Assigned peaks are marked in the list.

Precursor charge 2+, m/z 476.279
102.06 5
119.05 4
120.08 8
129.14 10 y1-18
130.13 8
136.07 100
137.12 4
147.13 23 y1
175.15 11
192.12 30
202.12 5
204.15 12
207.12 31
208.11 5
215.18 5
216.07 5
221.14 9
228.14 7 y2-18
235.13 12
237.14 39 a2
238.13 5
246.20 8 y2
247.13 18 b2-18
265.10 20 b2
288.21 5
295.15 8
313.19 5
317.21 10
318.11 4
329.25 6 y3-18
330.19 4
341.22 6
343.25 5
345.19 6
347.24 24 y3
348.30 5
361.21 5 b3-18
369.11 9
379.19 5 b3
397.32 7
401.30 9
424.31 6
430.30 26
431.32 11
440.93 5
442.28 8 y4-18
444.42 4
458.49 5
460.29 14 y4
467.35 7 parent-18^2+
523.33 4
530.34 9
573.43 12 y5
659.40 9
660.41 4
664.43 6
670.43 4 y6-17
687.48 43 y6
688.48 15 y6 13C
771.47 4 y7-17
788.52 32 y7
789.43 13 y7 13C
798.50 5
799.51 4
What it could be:
1) YTNLITVK, probability 0.99
PTMs: none; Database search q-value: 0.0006; Protein match: D-3-phosphoglycerate dehydrogenase (Ccel_1189, B8I0H1); Observed mass: 950.543 Da

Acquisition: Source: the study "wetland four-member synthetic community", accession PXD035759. Conditions of this sample: organism: Ruminiclostridium cellulolyticum + Desulfovibrio vulgaris + Methanospirillum hungatei + Methanosaeta concilii; strain: H10 + Hildenborough + JF-1 + GP6; material: cells (quad-culture cell pellet); medium: modified VM medium with 10 g/L cellulose. Protease used: trypsin. Measured on LTQ Orbitrap Elite (HCD). Fragment tolerance: 0.5 m/z.